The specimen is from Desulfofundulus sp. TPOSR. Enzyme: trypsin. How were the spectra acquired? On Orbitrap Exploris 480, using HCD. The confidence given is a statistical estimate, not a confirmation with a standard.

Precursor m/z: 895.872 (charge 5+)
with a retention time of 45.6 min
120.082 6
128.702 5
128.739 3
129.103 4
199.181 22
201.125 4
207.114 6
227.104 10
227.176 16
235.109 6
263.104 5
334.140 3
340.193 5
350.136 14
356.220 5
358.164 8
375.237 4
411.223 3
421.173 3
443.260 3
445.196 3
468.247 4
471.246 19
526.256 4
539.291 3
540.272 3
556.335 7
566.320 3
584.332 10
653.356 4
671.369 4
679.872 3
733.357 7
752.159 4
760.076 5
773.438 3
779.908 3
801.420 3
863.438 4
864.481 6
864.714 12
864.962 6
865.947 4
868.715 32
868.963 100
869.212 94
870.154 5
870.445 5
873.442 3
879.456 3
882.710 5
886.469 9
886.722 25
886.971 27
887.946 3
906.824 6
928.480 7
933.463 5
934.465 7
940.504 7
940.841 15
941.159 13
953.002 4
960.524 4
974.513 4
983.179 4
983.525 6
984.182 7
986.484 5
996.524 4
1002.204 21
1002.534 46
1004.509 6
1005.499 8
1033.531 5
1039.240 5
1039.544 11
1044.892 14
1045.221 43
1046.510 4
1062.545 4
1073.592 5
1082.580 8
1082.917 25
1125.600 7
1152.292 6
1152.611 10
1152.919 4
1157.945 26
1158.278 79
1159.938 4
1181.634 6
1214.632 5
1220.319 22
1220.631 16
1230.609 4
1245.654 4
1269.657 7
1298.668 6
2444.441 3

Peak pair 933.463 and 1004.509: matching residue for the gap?
The two peaks differ by 71.046; this matches alanine (A), residue mass 71.037.

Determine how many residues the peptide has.
The peptide has 39 residues.

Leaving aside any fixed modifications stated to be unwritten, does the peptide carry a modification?
None.

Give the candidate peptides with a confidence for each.
LLEDLSFDAPELQGQTITIDRDYVQQKLGDIVKNEDLSR (99%)

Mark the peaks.
120.08: imm. F
199.18: a2
227.18: b2
334.14: internal FDA
350.14: internal SFD
356.22: b3
358.16: internal LED
375.24: y3
411.22: internal APEL
421.17: internal SFDA
445.20: internal EDLS
468.25: internal PELQ
471.25: b4
556.34: a5
566.32: b5-H2O
584.33: b5
653.36: b6-H2O
671.37: b6
679.87: y12²⁺
733.36: y6
906.82: y23³⁺
933.46: b8
940.50: y24³⁺
940.84: y24³⁺ isotope
960.52: y8
983.18: y25³⁺
986.48: b9-H2O
1002.20: y26³⁺
1002.53: y26³⁺ isotope
1004.51: b9
1044.89: y27³⁺
1045.22: y27³⁺ isotope
1073.59: y9
1082.58: y28³⁺
1082.92: y28³⁺ isotope
1125.60: y29³⁺
1157.95: y30³⁺
1158.28: y30³⁺ isotope
1181.63: y31³⁺
1230.61: b11
1245.65: y11

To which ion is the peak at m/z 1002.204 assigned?
m/z 1002.204 corresponds to y26³⁺, i.e. the last 26 residues (GQTITIDRDYVQQKLGDIVKNEDLSR), charge 3+.

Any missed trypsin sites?
missed=3; after R21, K27 and K33.

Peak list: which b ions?
b2, b3, b4, b5, b6, b8, b9 and b11.